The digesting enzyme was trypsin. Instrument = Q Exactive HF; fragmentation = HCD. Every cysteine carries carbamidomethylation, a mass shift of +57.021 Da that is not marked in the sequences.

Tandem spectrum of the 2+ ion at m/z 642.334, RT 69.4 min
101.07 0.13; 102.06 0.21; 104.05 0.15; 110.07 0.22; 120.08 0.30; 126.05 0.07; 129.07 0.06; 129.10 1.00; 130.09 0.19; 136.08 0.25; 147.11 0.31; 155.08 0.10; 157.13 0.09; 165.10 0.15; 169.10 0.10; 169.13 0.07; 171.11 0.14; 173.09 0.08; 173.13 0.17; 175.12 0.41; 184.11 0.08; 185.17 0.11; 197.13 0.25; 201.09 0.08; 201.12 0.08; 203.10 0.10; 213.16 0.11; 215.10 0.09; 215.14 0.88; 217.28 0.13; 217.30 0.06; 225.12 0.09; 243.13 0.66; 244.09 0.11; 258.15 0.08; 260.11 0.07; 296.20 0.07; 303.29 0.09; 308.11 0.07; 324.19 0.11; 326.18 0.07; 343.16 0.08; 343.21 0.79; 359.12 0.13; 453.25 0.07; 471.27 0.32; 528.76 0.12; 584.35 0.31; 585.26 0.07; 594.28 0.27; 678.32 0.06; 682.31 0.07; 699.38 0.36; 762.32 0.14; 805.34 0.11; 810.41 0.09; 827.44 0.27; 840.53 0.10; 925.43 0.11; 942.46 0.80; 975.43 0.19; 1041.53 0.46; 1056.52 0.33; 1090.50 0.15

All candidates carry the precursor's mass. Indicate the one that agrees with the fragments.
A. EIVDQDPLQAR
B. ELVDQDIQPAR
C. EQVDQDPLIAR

Answer: B
b and y ions matched to peaks: 7 for A, 9 for B and 2 for C.

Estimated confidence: 0.99
Peak assignments: a2 = 215.14 | y8 = 942.46 | y3 = 343.21 | b2 = 243.13 | y9 = 1041.53 | y1 = 175.12 | y6 = 699.38 | y4 = 471.27 | y5 = 584.35 | y7 = 827.44 | a1 = 102.06 | internal-DQD = 359.12 | immonium Q = 101.07 | b3-H2O = 324.19 | y8-NH3 = 925.43 | internal-LV = 213.16 | internal-LV-CO = 185.17 | internal-DQ = 244.09 | internal-PA = 169.10 | b2-H2O = 225.12 | y7-NH3 = 810.41 | internal-VD = 215.10 | internal-VDQ = 343.16 | b6-H2O = 682.31 | y3-NH3 = 326.18 | y4-H2O = 453.25